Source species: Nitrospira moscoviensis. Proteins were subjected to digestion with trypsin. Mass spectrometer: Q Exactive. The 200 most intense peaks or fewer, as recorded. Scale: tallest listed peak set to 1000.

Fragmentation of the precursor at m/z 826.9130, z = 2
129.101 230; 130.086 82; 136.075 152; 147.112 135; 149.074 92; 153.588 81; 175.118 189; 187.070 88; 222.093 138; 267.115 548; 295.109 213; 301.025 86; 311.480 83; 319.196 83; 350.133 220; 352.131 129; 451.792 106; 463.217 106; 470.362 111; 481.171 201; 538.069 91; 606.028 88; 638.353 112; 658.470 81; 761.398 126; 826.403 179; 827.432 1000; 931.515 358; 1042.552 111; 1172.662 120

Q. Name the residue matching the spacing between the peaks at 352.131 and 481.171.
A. Observed difference: 129.040. Matching residue: glutamate (E). Residue mass: 129.043.

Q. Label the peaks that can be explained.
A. 147.112 (y1); 319.196 (y3); 931.515 (y9); 1172.662 (y11); 761.398 (y14^2); 295.109 (b2); 352.131 (b3); 481.171 (b4); 129.101 (y1-H2O); 130.086 (y1-NH3); 1042.552 (y10-NH3); 267.115 (a2); 187.070 (int(GE)); 350.133 (int(YGE)); 463.217 (int(YGEL)); 136.075 (imm(Y))

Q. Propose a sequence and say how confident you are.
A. MYGELQGLNKAETAK - 0.99

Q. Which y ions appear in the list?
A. y1, y3, y9, y11 and y14.

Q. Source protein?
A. 2,3-bisphosphoglycerate-dependent phosphoglycerate mutase (gpmA, A0A0K2G771), residues 87 to 101.